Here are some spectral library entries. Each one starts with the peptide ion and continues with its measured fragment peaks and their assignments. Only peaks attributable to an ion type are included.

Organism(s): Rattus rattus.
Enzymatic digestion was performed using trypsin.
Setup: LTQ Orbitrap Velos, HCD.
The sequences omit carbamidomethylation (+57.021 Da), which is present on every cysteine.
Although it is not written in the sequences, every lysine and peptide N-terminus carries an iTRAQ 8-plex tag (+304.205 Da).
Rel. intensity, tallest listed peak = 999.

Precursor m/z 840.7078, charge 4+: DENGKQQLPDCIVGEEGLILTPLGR
102.055	45	immonium E
175.119	62	y1
187.071	145	int GE
199.181	49	int LI-CO
227.176	48	int LI
305.210	50	whole tag
316.114	86	int GEE
373.112	79	int PDC
420.236	91	b1
425.249	47	y4-NH3
442.277	520	y4
486.200	69	int LPDC
543.325	651	y5
576.823	69	b5++
585.272	65	int PDCIV
638.400	87	y6-H2O
640.853	88	b6++
656.410	806	y6
704.882	344	b7++
751.485	60	y7-H2O
752.916	51	b8-NH3++
761.425	999	b8++
769.493	478	y7
867.466	175	b10++
882.580	73	y8
939.598	215	y9
947.480	297	b11++
1004.022	308	b12++
1053.557	310	b13++
1068.642	61	y10
1082.063	61	b14++
1146.590	66	b15++
1239.620	161	b17++
1254.709	52	y12
Probability correct: 0.99